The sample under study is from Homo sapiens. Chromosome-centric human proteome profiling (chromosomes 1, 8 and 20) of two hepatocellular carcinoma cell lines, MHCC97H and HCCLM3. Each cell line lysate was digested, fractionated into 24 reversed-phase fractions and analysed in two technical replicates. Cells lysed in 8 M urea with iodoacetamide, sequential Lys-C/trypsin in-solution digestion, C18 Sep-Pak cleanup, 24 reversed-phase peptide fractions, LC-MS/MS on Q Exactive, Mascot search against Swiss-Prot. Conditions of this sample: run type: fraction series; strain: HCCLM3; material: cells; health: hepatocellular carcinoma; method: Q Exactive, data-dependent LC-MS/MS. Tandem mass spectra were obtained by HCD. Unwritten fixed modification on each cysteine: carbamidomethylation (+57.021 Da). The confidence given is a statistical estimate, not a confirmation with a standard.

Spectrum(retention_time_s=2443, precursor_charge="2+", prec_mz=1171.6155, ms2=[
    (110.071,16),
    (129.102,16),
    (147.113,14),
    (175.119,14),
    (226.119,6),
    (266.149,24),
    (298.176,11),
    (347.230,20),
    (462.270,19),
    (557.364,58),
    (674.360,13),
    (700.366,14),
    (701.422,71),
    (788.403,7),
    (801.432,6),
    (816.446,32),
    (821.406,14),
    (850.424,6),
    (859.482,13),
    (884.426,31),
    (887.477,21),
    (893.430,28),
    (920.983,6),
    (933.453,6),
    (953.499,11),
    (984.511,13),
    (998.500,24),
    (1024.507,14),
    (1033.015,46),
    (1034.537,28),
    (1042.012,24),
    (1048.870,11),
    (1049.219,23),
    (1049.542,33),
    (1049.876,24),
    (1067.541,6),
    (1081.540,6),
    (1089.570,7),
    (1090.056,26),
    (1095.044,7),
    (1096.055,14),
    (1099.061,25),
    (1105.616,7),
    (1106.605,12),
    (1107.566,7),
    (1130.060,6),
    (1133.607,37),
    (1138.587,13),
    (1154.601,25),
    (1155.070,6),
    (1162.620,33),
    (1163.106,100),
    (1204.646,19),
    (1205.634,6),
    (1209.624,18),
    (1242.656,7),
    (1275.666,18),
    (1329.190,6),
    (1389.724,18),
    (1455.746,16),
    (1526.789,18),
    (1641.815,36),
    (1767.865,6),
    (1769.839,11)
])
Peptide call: RFIQENVFVAANHN[Deamidated]GSPLSIK
Assignment confidence: 99%
Modifications: deamidation on N14
Elemental formula: C105H164N30O31
Species: Homo sapiens
Neutral mass: 2341.216 Da
Peak assignments:
imm(H)	110.071
y1-H2O	129.102
y1	147.113
internal SPL	298.176
y3	347.230
y5	557.364
b5	674.360
y7	701.422
b6	788.403
y8	816.446
b14^2	821.406
a7	859.482
b16-H2O^2	884.426
b7	887.477
b16^2	893.430
b17-NH3^2	933.453
y9	953.499
b18^2	998.500
b19-H2O^2	1033.015
b8	1034.537
b19^2	1042.012
y10-H2O	1049.542
y10	1067.541
b20-H2O^2	1089.570
b20-NH3^2	1090.056
a9	1105.616
b9	1133.607
y11	1138.587
prec-H2O^2	1162.620
prec-NH3^2	1163.106
b10	1204.646
y12	1209.624
b11	1275.666
b12	1389.724
y14	1455.746
b13	1526.789
b14	1641.815
b16-H2O	1767.865